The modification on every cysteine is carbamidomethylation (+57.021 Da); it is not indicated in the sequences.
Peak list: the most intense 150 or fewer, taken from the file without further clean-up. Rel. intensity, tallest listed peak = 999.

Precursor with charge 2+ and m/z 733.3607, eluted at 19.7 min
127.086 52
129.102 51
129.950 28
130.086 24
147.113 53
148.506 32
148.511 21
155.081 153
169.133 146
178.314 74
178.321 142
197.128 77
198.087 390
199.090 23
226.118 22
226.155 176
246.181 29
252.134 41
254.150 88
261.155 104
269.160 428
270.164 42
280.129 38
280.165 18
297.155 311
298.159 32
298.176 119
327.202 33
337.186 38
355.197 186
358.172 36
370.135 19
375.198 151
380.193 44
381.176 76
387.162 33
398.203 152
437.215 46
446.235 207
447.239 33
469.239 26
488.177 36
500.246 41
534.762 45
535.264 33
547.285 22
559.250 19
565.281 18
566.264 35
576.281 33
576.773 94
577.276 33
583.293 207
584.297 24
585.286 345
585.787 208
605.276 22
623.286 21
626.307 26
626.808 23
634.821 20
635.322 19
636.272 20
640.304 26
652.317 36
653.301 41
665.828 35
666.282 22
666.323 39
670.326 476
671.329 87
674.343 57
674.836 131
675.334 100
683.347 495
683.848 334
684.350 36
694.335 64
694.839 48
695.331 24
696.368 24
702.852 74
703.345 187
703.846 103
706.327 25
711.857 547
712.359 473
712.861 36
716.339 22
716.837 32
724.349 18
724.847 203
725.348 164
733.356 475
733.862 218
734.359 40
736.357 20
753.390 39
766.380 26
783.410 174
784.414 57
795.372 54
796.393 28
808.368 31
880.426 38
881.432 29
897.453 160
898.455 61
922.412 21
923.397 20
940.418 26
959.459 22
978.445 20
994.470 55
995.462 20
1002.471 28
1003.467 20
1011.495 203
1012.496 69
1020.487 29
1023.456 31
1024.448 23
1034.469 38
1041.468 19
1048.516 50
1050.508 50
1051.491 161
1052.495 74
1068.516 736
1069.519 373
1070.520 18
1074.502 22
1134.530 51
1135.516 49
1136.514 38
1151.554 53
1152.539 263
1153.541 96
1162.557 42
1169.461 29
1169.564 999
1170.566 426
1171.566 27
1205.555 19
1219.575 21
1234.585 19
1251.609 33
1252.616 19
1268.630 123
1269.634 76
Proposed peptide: [Carbamyl]-GPVTGNNISHANNK (0.80)
Neutral mass: 1464.707 Da
Matched peaks: 147.113 y1, 261.155 y2, 375.198 y3, 446.235 y4, 583.293 y5, 670.326 y6, 783.410 y7, 897.453 y8, 1011.495 y9, 1068.516 y10, 534.762 y10^2+, 1169.564 y11, 585.286 y11^2+, 1268.630 y12, 634.821 y12^2+, 683.347 y13^2+, 198.087 b2, 297.155 b3, 398.203 b4, 796.393 b8, 1020.487 b10, 1205.555 b12, 129.102 y1-H2O, 130.086 y1-NH3, 358.172 y3-NH3, 566.264 y5-NH3, 652.317 y6-H2O, 653.301 y6-NH3, 766.380 y7-NH3, 880.426 y8-NH3, 994.470 y9-NH3, 1050.508 y10-H2O, 1051.491 y10-NH3, 1151.554 y11-H2O, 1152.539 y11-NH3, 576.281 y11-H2O^2+, 576.773 y11-NH3^2+, 1251.609 y12-NH3, 626.307 y12-NH3^2+, 674.343 y13-H2O^2+, 674.836 y13-NH3^2+, 380.193 b4-H2O, 437.215 b5-H2O, 666.282 b7-NH3, 1002.471 b10-H2O, 1074.502 b11-NH3, 269.160 a3, 724.349 p-H2O^2+, 724.847 p-NH3^2+, 733.356 p^2+, 169.133 internal-PV-CO, 197.128 internal-PV, 280.165 internal-PVT-H2O, 298.176 internal-PVT, 355.197 internal-PVTG, 387.162 internal-TGNN, 469.239 internal-PVTGN, 199.090 b2 isotope, 270.164 a3 isotope, 298.159 b3 isotope, 447.239 y4 isotope, 535.264 y10^2+ isotope, 577.276 y11-NH3^2+ isotope, 584.297 y5 isotope, 585.787 y11^2+ isotope, 626.808 y12-NH3^2+ isotope, 635.322 y12^2+ isotope, 671.329 y6 isotope, 675.334 y13-NH3^2+ isotope, 683.848 y13^2+ isotope, 684.350 y13^2+ 2nd isotope, 725.348 p-NH3^2+ isotope, 733.862 p^2+ isotope, 734.359 p^2+ 2nd isotope, 784.414 y7 isotope, 881.432 y8-NH3 isotope, 898.455 y8 isotope, 1003.467 b10-H2O isotope, 1012.496 y9 isotope, 1052.495 y10-NH3 isotope, 1069.519 y10 isotope, 1070.520 y10 2nd isotope, 1153.541 y11-NH3 isotope, 1170.566 y11 isotope, 1171.566 y11 2nd isotope, 1252.616 y12-NH3 isotope, 1269.634 y12 isotope

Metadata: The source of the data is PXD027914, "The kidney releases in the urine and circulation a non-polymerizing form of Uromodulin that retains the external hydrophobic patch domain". Sample details: organism: Homo sapiens; method: Orbitrap Fusion Lumos, trypsin digest, EThcD. Proteins were digested with trypsin. Peptides were fragmented with HCD.